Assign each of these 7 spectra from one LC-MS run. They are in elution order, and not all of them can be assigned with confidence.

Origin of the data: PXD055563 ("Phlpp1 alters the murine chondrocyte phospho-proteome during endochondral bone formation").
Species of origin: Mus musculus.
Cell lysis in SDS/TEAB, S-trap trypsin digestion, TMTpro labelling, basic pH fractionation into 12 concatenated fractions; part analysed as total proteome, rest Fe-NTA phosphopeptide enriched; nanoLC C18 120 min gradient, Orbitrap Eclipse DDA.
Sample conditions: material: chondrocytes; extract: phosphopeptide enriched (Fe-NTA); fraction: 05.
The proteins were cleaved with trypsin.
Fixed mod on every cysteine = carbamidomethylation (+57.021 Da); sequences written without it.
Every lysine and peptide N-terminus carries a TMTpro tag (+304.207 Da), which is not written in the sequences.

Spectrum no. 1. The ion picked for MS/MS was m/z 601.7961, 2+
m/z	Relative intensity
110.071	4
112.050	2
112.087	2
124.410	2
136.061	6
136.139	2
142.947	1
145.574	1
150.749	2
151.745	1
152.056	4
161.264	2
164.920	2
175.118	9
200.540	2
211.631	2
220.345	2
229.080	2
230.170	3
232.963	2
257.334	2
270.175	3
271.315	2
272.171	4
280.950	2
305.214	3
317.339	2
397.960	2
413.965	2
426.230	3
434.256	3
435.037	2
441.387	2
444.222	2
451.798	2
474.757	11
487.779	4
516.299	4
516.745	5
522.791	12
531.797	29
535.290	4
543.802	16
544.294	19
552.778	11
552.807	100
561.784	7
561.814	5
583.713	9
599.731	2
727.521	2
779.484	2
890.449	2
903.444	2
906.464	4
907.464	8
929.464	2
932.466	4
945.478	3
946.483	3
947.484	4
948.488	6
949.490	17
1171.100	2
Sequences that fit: {"ESSS[Phospho]RPR": "30%", "ES[Phospho]SSRPR": "30%", "ESS[Phospho]SRPR": "20%"}
Protein match: E3 ubiquitin-protein ligase Topors (Topors, Q80Z37)
Taxon: Mus musculus
Neutral mass: 1201.578 Da
Marked peaks for the first candidate: 552.807 -> parent-H3PO4^2, 175.118 -> y1, 272.171 -> y2, 305.214 -> cleaved tag, 434.256 -> b1, 112.087 -> imm R-NH3

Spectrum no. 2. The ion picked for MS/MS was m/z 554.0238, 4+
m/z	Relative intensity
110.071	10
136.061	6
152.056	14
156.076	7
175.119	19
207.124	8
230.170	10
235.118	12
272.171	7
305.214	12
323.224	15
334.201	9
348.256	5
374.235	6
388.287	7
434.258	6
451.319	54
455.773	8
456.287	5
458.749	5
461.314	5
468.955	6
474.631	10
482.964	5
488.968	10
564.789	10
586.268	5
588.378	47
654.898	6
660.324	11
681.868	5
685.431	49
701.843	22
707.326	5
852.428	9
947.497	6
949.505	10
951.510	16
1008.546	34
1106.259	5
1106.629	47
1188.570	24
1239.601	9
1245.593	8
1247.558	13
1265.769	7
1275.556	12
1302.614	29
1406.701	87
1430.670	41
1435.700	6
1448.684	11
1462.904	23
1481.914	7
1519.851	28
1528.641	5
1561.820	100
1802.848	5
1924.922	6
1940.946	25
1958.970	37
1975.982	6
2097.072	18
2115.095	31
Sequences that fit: {"RHS[Phospho]YENDGGQPHK": "99%"}
Protein match: Nuclear cap-binding protein subunit 1 (Ncbp1, Q3UYV9)
Taxon: Mus musculus
Neutral mass: 2212.066 Da
Residues whose order the peaks leave open: H2-N6, D7-Q10
Marked peaks: 451.319 -> y1, 685.431 -> y3, 588.378 -> y2, 1430.670 -> b10-H3PO4, 1302.614 -> b9-H3PO4, 1188.570 -> b7-H3PO4, 305.214 -> cleaved tag, 110.071 -> imm H, 334.201 -> b3-H3PO4^2, 1245.593 -> b8-H3PO4, 1528.641 -> b10, 586.268 -> b6^2, 461.314 -> b1

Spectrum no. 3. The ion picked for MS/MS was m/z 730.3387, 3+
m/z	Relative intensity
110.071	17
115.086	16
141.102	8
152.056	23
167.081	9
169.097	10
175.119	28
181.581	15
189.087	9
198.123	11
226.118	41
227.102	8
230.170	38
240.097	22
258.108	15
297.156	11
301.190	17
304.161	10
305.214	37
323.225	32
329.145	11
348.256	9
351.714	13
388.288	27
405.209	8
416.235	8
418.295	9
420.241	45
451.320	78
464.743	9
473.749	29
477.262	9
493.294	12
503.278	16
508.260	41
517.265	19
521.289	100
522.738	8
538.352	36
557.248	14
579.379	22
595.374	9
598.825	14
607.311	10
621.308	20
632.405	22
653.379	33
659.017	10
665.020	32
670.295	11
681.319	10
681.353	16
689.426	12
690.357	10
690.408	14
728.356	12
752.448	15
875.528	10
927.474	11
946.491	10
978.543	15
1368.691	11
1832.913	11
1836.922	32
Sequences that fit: {"RAS[Phospho]TEDS[Phospho]PEVDSK": "90%", "RAST[Phospho]EDS[Phospho]PEVDSK": "5%"}
Protein match: Transient receptor potential cation channel subfamily M member 7 (Trpm7, Q923J1)
Taxon: Mus musculus
Neutral mass: 2187.994 Da
Residues whose order the peaks leave open: R1-D6, P8-E9
Marked peaks for the first candidate: 451.320 -> y1, 305.214 -> cleaved tag, 538.352 -> y2, 653.379 -> y3, 473.749 -> b6-H3PO4^2, 301.190 -> b3-H3PO4^2, 978.543 -> y6, 752.448 -> y4, 557.248 -> b7-H3PO4^2, 351.714 -> b4-H3PO4^2, 670.295 -> b9-H3PO4^2, 946.491 -> b6-H3PO4, 522.738 -> b6^2, 416.235 -> b5-H3PO4^2

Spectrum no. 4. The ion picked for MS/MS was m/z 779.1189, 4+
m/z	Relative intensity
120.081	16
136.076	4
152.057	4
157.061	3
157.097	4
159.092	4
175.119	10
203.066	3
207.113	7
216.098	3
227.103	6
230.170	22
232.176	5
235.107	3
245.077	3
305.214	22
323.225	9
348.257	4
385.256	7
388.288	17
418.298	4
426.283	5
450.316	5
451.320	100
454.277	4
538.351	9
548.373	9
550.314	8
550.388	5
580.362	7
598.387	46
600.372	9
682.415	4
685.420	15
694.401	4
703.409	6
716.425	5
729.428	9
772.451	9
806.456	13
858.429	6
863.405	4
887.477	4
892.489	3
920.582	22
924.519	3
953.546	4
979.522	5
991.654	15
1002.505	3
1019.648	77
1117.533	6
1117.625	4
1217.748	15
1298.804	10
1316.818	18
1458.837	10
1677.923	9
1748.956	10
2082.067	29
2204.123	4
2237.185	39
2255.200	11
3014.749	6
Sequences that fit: {"NKS[Phospho]VPTVDS[Phospho]GNEDDDSSFK": "99%"}
Protein match: Eukaryotic translation initiation factor 5B (Eif5b, Q05D44)
Taxon: Mus musculus
Neutral mass: 3112.446 Da
Residues whose order the peaks leave open: N1-K2, S3-V4, P5-E12
Marked peaks: 451.320 -> y1, 1019.648 -> b4-H3PO4, 598.387 -> y2, 305.214 -> cleaved tag, 920.582 -> b3-H3PO4, 1316.818 -> b7-H3PO4, 120.081 -> imm F, 1217.748 -> b6-H3PO4, 685.420 -> y3, 772.451 -> y4, 550.314 -> b4-H2O^2, 207.113 -> internal SF-CO, 1117.533 -> y7, 716.425 -> b8-H3PO4^2, 426.283 -> b2^2, 1117.625 -> b4, 887.477 -> y5, 245.077 -> internal ED, 235.107 -> internal SF, 1002.505 -> y6, 203.066 -> internal DS

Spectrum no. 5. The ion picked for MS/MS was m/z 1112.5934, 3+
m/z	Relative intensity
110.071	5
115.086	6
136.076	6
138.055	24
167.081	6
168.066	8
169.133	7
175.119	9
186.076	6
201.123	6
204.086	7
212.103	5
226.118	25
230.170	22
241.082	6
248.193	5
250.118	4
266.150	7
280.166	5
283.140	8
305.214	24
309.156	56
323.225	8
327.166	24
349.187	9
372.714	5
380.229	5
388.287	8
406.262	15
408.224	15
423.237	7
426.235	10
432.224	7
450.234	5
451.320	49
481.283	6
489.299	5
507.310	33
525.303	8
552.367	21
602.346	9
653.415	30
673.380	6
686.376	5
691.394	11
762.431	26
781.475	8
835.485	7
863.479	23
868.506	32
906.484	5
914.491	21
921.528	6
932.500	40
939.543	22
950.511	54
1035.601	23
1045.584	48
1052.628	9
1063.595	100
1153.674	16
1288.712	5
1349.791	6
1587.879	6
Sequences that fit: {"TTPSATSLPQTVVMTS[Phospho]PVTLASQTTK": "55%", "TTPSATSLPQT[Phospho]VVMTSPVTLASQTTK": "35%", "TTPSATSLPQTVVMT[Phospho]SPVTLASQTTK": "5%"}
Protein match: Cyclic AMP-dependent transcription factor ATF-1 (Atf1, P81269)
Taxon: Mus musculus
Neutral mass: 3334.758 Da
Marked peaks for the first candidate: 1063.595 -> b8, 309.156 -> internal PQT-H2O, 950.511 -> b7, 451.320 -> y1, 1045.584 -> b8-H2O, 932.500 -> b7-H2O, 507.310 -> b2, 868.506 -> y5, 653.415 -> y3, 762.431 -> b5, 226.118 -> internal PQ, 305.214 -> cleaved tag, 327.166 -> internal PQT, 863.479 -> b6, 1035.601 -> y7-NH3, 939.543 -> y6, 552.367 -> y2, 1153.674 -> y8, 406.262 -> b1, 691.394 -> b4, 426.235 -> internal SLPQ, 1052.628 -> y7, 781.475 -> y4, 525.303 -> internal PQTVV, 835.485 -> a6, 673.380 -> b4-H2O, 1587.879 -> b13, 921.528 -> y6-H2O, 1349.791 -> y10, 201.123 -> internal SL, 1288.712 -> b10, 489.299 -> b2-H2O

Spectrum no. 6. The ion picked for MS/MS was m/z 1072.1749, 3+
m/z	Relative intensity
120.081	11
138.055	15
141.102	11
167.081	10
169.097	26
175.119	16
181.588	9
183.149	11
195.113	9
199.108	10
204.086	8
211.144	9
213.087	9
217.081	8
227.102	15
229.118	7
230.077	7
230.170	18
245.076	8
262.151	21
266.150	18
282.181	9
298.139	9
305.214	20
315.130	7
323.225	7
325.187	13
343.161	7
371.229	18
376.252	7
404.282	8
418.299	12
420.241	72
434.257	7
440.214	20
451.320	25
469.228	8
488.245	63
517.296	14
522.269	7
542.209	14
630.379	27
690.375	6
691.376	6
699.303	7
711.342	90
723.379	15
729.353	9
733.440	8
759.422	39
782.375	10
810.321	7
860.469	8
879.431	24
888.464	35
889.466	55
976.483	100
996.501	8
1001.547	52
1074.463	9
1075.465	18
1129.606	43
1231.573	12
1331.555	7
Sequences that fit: {"DPLEEIQPLNDLDESQPPAPGS[Phospho]PESR": "99%"}
Protein match: Microtubule-associated serine/threonine-protein kinase 3 (Mast3, Q3U214)
Taxon: Mus musculus
Neutral mass: 3213.503 Da
Residues whose order the peaks leave open: P8-Q16, P17-S22, P23-E24
Marked peaks: 976.483 -> y10-H3PO4, 711.342 -> y7-H3PO4, 420.241 -> b1, 488.245 -> y4, 1001.547 -> b6, 1129.606 -> b7, 759.422 -> b4, 888.464 -> b5, 630.379 -> b3, 169.097 -> internal PA, 879.431 -> y9-H3PO4, 262.151 -> y2, 440.214 -> internal PLND, 305.214 -> cleaved tag, 266.150 -> internal PPA, 175.119 -> y1, 227.102 -> internal PE, 517.296 -> b2, 325.187 -> internal PLN, 183.149 -> internal PL-CO, 141.102 -> internal PA-CO, 199.108 -> internal PE-CO, 782.375 -> y8-H3PO4, 211.144 -> internal PL, 195.113 -> internal PP, 1074.463 -> y10, 245.076 -> internal DE, 469.228 -> internal PLEE, 860.469 -> a5, 217.081 -> internal ES, 343.161 -> internal LND, 229.118 -> internal DL, 230.077 -> internal ND

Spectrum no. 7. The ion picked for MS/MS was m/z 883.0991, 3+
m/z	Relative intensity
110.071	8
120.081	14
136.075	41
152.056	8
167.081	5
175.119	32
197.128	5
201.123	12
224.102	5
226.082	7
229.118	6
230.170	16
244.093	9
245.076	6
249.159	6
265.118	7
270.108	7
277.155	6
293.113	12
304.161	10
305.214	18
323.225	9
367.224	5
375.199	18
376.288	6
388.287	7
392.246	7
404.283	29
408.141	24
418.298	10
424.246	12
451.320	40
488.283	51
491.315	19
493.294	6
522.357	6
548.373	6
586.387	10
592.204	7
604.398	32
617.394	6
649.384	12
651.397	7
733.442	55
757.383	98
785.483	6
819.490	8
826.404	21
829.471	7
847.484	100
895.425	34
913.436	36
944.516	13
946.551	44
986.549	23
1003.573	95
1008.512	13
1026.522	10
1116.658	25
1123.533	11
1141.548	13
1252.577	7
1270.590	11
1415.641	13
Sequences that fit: {"VSLENVGLYEDLSS[Phospho]PGDIAER": "98%"}
Protein match: Fanconi anemia group A protein homolog (Fanca, Q9JL70)
Taxon: Mus musculus
Neutral mass: 2646.275 Da
Residues whose order the peaks leave open: Y9-S14, P15-D17
Marked peaks: 847.484 -> b5, 757.383 -> y7, 1003.573 -> b7, 733.442 -> b4, 488.283 -> y4, 946.551 -> b6, 136.075 -> imm Y, 913.436 -> y9-H3PO4, 175.119 -> y1, 604.398 -> b3, 404.283 -> b1, 1116.658 -> b8, 408.141 -> internal YED, 986.549 -> b7-NH3, 826.404 -> y8-H3PO4, 491.315 -> b2, 375.199 -> y3, 305.214 -> cleaved tag, 1141.548 -> y11-H3PO4, 201.123 -> internal SL, 293.113 -> internal YE, 1270.590 -> y12-H3PO4, 586.387 -> b3-H2O, 1026.522 -> y10-H3PO4, 304.161 -> y2, 244.093 -> internal EN, 819.490 -> a5, 265.118 -> internal YE-CO, 270.108 -> internal PGD, 829.471 -> b5-H2O, 226.082 -> internal EN-H2O, 376.288 -> a1, 249.159 -> internal LY-CO, 245.076 -> internal ED, 277.155 -> internal LY, 229.118 -> internal DL